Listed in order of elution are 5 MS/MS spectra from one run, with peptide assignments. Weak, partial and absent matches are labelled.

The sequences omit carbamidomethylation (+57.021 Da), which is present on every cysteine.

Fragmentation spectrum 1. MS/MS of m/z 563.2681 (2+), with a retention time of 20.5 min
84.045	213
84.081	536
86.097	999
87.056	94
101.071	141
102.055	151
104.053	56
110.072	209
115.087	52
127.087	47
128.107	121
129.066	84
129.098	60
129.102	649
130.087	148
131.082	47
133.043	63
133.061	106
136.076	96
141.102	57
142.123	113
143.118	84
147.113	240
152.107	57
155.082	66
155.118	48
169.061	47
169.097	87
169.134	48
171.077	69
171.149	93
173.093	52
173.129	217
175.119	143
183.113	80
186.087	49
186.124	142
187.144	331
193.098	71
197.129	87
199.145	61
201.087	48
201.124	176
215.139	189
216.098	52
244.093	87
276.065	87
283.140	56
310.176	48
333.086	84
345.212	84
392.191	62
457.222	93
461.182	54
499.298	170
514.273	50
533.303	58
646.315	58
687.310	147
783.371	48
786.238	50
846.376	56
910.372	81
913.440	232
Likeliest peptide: unidentified

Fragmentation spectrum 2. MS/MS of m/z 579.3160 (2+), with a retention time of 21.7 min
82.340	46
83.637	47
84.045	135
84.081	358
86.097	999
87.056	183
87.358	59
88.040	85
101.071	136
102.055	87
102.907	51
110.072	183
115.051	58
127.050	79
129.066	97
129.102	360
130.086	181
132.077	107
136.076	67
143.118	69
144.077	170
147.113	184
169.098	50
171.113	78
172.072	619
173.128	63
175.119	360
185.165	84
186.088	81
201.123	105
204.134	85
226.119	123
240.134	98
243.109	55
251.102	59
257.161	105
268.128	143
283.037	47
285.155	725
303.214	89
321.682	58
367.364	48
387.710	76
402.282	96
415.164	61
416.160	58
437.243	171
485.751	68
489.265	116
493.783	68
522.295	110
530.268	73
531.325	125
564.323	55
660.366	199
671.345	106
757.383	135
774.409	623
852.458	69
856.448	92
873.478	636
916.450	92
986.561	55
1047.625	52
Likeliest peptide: unassigned

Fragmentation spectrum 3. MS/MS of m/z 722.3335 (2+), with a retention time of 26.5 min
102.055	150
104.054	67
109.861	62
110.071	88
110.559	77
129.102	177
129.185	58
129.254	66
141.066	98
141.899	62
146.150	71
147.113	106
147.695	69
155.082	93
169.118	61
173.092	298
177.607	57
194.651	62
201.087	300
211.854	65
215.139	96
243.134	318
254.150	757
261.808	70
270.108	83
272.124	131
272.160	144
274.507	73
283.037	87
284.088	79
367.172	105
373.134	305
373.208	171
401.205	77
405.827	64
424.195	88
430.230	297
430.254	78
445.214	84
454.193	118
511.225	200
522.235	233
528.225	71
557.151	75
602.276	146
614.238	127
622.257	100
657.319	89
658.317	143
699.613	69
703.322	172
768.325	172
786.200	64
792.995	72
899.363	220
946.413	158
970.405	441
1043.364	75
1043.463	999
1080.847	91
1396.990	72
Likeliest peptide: unassigned
Seems to contain ions of: AEGDVAMEQSGPHN [z=2] - b2 201.087, y3 367.172, b4 373.134, y4 424.195, y5 511.225, y7 768.325, y8 899.363, y9 970.405

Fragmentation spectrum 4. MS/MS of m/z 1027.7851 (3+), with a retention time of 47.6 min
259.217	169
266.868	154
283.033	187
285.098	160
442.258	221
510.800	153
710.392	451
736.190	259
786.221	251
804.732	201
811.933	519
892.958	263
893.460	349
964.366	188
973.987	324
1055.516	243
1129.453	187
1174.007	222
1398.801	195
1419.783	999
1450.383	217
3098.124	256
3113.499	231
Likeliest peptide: not identified

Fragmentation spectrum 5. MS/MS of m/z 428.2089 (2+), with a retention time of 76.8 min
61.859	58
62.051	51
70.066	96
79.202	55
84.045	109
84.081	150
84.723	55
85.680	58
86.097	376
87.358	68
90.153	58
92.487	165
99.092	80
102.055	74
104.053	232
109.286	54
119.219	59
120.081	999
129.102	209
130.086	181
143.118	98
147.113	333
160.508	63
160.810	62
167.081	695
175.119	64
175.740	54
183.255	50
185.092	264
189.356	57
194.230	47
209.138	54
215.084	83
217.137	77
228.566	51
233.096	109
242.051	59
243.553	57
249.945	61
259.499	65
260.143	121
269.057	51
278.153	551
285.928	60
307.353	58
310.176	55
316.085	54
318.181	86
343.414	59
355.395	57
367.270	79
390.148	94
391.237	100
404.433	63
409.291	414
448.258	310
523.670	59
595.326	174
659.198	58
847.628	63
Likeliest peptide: EMFGIMK
Probability: 90%
Not ruled out: none
Marked peaks:
- 84.045: imm E-H2O
- 84.081: imm K-NH3
- 86.097: imm L/I
- 102.055: a1
- 104.053: imm M
- 120.081: imm F
- 129.102: y1-H2O
- 130.086: y1-NH3
- 147.113: y1
- 233.096: a2
- 260.143: y2-H2O
- 278.153: y2
- 318.181: internal FGI
- 390.148: b3-H2O
- 391.237: y3
- 448.258: y4
- 595.326: y5

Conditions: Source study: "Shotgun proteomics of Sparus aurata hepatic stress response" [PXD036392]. Taxon: Sparus aurata. Experimental condition: material: liver; trial: overcrowding; time: 54 days. The digest was prepared with trypsin. The instrument used was Q Exactive.